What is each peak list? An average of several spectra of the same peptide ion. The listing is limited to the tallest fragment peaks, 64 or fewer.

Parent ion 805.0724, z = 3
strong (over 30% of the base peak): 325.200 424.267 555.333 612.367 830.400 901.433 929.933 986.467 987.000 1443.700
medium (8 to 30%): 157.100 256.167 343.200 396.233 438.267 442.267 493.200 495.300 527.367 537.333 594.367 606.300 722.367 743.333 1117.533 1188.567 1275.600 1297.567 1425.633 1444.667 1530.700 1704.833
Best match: GVVSVLGPSSSPASASTVSHIC[Carbamidomethyl]GEK 99%
Calculated monoisotopic mass: 2412.1955 Da; From protein: Glutamate receptor ionotropic, kainate 5 (Grik5, Q63273); Protein's organism: Rattus norvegicus
Peak identities:
mz,ion
157.100,b2
256.167,b3
325.200,b4-H2O
343.200,b4
424.267,b5-H2O
442.267,b5
493.200,y4
537.333,b6-H2O
555.333,b6
594.367,b7-H2O
606.300,y5
612.367,b7
722.367,y14²⁺
743.333,y6
830.400,y7
901.433,y18²⁺
929.933,y19²⁺
986.467,y20²⁺
1117.533,y10
1188.567,y11
1275.600,y12
1425.633,y14-H2O
1443.700,y14
1530.700,y15
1704.833,y17

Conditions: Sample origin: Rattus norvegicus. Precursors were fragmented using CID.